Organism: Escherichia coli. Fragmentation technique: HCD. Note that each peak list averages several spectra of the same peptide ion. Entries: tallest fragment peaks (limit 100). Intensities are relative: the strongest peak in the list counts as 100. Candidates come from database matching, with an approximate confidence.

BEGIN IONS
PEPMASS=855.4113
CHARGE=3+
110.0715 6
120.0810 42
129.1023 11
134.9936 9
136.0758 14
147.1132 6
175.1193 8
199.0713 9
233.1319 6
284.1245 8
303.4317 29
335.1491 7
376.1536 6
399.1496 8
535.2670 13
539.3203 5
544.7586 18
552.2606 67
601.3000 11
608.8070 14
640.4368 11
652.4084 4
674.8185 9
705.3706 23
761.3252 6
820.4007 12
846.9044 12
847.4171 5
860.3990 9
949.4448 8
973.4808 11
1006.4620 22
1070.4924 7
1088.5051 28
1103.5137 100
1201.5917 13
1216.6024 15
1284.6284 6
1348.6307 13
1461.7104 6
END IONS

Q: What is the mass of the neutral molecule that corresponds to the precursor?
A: With 1.00728 as the proton mass, (m/z − 1.00728) × 3 = 2563.212 Da.

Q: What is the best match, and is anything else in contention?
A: ESFHLM(ox)VLDLM(ox)LPGEDGLSIC(cam)R (secure)

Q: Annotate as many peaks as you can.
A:
110.0715,Imm-H
120.0810,Imm-F
175.1193,y1
199.0713,b2-H2O
284.1245,internal-PGE
335.1491,y2
376.1536,internal-DLM(ox)
399.1496,internal-PGED
535.2670,y4
544.7586,b9²⁺
552.2606,y10²⁺
601.3000,b10²⁺
608.8070,y11²⁺
674.8185,b11²⁺
705.3706,y6
761.3252,b6
820.4007,y7
860.3990,b7
949.4448,y8
973.4808,b8
1006.4620,y9
1070.4924,b9-H2O
1088.5051,b9
1103.5137,y10
1201.5917,b10
1216.6024,y11
1284.6284,b11-CH4SO
1348.6307,b11
1461.7104,b12

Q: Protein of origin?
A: DNA-binding dual transcriptional regulator OmpR (ompR, P0AA16), residues 47 to 68.

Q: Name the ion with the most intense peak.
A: m/z 1103.5137 is due to y10, that is, the last 10 residues (PGEDGLSICR), charge 1+.

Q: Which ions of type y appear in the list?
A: y1, y2, y4, y6, y7, y8, y9, y10 and y11.

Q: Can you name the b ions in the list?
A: b6, b7, b8, b9, b10, b11 and b12.